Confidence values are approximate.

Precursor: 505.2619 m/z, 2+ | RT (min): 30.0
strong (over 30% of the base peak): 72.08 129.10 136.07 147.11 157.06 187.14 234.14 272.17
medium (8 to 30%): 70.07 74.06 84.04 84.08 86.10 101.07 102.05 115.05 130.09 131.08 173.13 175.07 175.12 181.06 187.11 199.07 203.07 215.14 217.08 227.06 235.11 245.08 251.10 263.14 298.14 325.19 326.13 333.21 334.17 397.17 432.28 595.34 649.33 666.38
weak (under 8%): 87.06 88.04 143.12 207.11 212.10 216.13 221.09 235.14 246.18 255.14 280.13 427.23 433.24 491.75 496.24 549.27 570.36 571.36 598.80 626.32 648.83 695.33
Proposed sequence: EDVAYVVSK
Match probability: 0.99
Molecular formula: C45H72N10O16
Intensity explained: 53%
Backbone bonds with an ion: 7 of 8
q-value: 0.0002
Species: Nitrospira moscoviensis
Labelled peaks:
- 72.08: immonium V
- 84.04: immonium E-H2O
- 84.08: immonium K-NH3
- 88.04: immonium D
- 102.05: a1
- 129.10: y1-H2O
- 130.09: y1-NH3
- 136.07: immonium Y
- 147.11: y1
- 187.11: internal VS
- 207.11: internal AY-CO
- 216.13: y2-H2O
- 217.08: a2
- 227.06: b2-H2O
- 234.14: y2
- 235.11: internal AY
- 235.14: internal YV-CO
- 245.08: b2
- 263.14: internal YV
- 326.13: b3-H2O
- 333.21: y3
- 334.17: internal VAY
- 397.17: b4-H2O
- 432.28: y4
- 433.24: internal VAYV
- 595.34: y5
- 666.38: y6

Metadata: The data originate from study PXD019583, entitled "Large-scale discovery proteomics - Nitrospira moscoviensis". The analysed material came from Nitrospira moscoviensis. Sample conditions: run type: fraction series; strain: M-1; genome: NZ_CP011801.1; material: cells; medium: NOB mineral salts medium with nitrite; setting: membrane bioreactor, steady state; extract: soluble protein fraction, high pH reversed-phase fractionated; fraction: high pH fraction 2. The sample was digested using trypsin. For these measurements the instrument was Q Exactive.